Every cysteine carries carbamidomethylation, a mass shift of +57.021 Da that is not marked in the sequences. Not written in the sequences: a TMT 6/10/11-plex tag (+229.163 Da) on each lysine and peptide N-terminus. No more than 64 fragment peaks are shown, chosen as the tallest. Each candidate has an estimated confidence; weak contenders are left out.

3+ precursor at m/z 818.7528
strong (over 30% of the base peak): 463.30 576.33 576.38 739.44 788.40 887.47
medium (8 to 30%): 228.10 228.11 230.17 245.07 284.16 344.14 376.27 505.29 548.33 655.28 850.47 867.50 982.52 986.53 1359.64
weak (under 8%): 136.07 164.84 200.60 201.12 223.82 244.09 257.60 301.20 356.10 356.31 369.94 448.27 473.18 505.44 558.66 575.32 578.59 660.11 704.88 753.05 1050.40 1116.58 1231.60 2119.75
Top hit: AFGAPN[+0.9840]VVEDEIDQYLSK
Certainty: 0.98
Modified residues: deamidation on N6; Elemental formula: C105[13C]8H174N22[15N]2O36; Precursor mass error: -14.9 ppm; Explained intensity: 83%; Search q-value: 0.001; Organism: Mus musculus; Order not fixed by the main ion series: P5-N6, E9-E11
Annotation: [(376.27, "y1"), (463.30, "y2"), (576.38, "y3"), (739.44, "y4"), (867.50, "y5"), (982.52, "y6"), (301.20, "b1"), (448.27, "b2"), (505.29, "b3"), (576.33, "b4"), (788.40, "b6"), (887.47, "b7"), (986.53, "b8"), (1359.64, "b11"), (850.47, "y5-NH3"), (548.33, "a4"), (201.12, "LS internal"), (244.09, "DQ internal"), (245.07, "ED internal"), (344.14, "VED internal"), (473.18, "VEDE internal"), (655.28, "PN[+0.9840]VVED internal"), (136.07, "immonium Y"), (230.17, "intact tag")]

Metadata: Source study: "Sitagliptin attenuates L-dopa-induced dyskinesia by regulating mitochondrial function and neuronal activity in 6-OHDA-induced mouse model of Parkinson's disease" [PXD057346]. The sample under study is from Mus musculus. Sample conditions: run type: fraction series; material: striatum; mixed conditions: vehicle + L-dopa and sitagliptin + L-dopa; fraction: fraction 11. The sample was digested using trypsin. Recorded with HCD fragmentation (instrument: Orbitrap Exploris 240).